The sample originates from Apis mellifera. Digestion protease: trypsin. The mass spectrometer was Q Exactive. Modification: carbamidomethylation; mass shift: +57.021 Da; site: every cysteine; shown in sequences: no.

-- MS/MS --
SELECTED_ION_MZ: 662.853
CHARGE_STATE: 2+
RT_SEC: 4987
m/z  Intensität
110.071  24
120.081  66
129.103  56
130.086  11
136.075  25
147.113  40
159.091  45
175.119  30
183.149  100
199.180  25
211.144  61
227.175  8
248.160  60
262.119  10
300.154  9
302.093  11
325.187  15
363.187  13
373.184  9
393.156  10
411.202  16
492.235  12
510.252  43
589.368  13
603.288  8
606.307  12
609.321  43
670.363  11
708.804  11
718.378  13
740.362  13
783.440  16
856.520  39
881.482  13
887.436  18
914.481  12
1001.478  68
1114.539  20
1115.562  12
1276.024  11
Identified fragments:
y1	147.11
y2	248.16
y3	363.19
y4	510.25
y5	609.32
y6	740.36
y7	887.44
y8	1001.48
y9	1114.54
y10^2+	606.31
b2	211.14
y1-H2O	129.10
y1-NH3	130.09
y8-H2O^2+	492.24
a2	183.15
int NF	262.12
int PLN	325.19
int NFM	393.16
imm. F	120.08
ID: LPLNFMVFDTK
Probability: 99%
Formula: C63H97N13O16S | Calculated monoisotopic mass: 1323.6897 Da | Intensity explained: 65% | Source protein: ABC transporter A family member 1 (LOC414029, A0A7M7R6V4) | Location: 109-119 | Protein's organism: Apis mellifera | Neutral mass: 1323.691 Da | Order not shown by the fragments: none